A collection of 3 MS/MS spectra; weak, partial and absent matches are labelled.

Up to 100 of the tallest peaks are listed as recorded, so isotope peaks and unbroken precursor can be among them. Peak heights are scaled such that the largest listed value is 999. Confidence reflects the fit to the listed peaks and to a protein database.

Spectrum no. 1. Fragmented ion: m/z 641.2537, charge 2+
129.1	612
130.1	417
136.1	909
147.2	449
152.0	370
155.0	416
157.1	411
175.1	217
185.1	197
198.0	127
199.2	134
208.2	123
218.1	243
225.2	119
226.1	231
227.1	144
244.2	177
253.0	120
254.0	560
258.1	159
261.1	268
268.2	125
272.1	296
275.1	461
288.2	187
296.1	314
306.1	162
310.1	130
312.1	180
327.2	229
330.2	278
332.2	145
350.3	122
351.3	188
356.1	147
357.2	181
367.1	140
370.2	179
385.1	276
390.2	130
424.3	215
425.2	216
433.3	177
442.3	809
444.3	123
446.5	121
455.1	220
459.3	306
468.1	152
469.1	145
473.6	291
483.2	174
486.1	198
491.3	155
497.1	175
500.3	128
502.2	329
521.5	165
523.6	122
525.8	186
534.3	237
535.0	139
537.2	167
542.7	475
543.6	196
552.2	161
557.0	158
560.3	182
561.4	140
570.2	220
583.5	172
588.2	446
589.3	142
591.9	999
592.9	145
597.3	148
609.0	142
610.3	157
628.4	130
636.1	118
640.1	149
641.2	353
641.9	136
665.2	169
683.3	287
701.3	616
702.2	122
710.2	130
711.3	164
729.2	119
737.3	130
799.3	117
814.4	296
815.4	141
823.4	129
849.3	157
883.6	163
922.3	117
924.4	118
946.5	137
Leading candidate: DS[+79.9663]SLLES[+79.9663]DKK 80%; DSS[+79.9663]LLES[+79.9663]DKK 20%
Peak identities under the best match:
147.2	y1
275.1	y2
390.2	y3
799.3	y6
370.2	b3
483.2	b4
129.1	y1-18
459.3	y4-98
588.2	y5-98
701.3	y6-98
814.4	y7-98
185.1	b2-98
272.1	b3-98
385.1	b4-98
455.1	a4
591.9	parent-98(2+)
589.3	y5-98+i
702.2	y6-98+i
815.4	y7-98+i

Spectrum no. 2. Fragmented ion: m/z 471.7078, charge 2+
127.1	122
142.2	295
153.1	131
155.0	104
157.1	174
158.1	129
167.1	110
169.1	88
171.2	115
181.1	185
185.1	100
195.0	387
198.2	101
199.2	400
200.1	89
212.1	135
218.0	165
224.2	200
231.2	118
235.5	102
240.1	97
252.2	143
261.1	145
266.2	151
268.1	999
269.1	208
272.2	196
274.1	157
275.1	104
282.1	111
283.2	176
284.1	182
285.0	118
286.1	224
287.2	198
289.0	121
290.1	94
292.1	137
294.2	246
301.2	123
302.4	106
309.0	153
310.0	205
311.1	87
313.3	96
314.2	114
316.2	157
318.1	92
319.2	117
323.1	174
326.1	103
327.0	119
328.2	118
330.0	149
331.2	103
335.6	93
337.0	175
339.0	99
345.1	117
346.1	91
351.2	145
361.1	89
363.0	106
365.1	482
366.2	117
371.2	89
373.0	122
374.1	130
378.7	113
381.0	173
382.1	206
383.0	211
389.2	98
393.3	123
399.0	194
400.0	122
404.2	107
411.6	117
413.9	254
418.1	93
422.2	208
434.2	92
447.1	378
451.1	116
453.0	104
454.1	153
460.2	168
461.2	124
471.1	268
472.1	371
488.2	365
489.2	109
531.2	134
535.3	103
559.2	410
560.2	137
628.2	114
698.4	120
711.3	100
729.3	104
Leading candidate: HGPPVAST[+79.9663]P 70%; HGPPVAS[+79.9663]TP 25%
Peak identities under the best match:
195.0	b2
292.1	b3
389.2	b4
488.2	b5
559.2	b6
199.2	y2-98
286.1	y3-98
274.1	b3-18
729.3	b8-98
365.1	b8-98(2+)
167.1	a2
489.2	b5+i
560.2	b6+i

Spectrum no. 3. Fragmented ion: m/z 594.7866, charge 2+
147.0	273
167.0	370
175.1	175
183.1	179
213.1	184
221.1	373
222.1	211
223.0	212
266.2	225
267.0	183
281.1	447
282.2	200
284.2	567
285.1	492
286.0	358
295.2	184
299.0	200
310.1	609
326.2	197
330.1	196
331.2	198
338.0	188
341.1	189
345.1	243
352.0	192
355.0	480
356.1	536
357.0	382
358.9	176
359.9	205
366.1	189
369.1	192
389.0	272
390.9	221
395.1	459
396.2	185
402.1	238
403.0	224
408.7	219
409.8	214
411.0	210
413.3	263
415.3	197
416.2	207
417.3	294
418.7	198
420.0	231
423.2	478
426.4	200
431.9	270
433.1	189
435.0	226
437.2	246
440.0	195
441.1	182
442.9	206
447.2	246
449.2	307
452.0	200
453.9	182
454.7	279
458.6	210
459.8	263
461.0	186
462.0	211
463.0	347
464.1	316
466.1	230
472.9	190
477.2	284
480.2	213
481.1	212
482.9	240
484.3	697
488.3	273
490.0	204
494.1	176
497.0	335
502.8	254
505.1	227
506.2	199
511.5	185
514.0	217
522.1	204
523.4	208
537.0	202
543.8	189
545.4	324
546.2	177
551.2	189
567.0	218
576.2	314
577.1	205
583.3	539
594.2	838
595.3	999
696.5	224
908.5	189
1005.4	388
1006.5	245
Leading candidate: LS[+79.9663]PDIVAEHK 99%
Modified residues: phosphorylation on S2; Chemical formula: C49H82N13O19P; Mass error: -0.1 ppm
Peak identities:
147.0	y1
284.2	y2
413.3	y3
484.3	y4
583.3	y5
696.5	y6
908.5	y8
281.1	b2
266.2	y2-18
183.1	b2-98
395.1	b4-98
472.9	b9-98(2+)

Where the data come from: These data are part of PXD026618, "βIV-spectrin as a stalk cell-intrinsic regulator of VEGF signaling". Sample source (organism): Mus musculus. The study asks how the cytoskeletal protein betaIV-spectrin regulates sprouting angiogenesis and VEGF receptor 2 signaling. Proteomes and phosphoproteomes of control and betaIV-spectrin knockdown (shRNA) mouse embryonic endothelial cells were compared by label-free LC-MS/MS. The measurements were made on Orbitrap Fusion Lumos. The fragment scans are low resolution (about ±0.5 m/z).